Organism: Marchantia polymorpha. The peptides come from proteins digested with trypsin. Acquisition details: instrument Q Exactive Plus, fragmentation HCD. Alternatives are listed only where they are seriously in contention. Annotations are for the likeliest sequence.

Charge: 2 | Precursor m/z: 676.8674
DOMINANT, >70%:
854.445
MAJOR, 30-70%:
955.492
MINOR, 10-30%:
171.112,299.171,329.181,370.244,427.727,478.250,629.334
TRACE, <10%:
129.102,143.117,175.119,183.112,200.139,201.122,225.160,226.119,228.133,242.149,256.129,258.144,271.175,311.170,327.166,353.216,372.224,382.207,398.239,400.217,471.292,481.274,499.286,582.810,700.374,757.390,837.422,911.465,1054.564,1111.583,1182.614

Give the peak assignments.
143.117: a2
171.112: b2
175.119: y1
183.112: internal VT-H2O
201.122: internal VT
226.119: internal PGA
228.133: internal VAG
242.149: b3
256.129: internal TPG
258.144: internal GVT
271.175: a4
299.171: b4
327.166: internal TPGA
329.181: internal AGVT
370.244: a5
398.239: b5
427.727: y9²⁺
471.292: a6
478.250: y10²⁺
481.274: b6-H2O
499.286: b6
582.810: y13-H2O²⁺
629.334: y6
700.374: y7
757.390: y8
837.422: y9-NH3
854.445: y9
955.492: y10
1054.564: y11
1111.583: y12
1182.614: y13

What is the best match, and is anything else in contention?
AVAGVTPGAPGSNVR
Est. probability: 0.99

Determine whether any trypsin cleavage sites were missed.
No.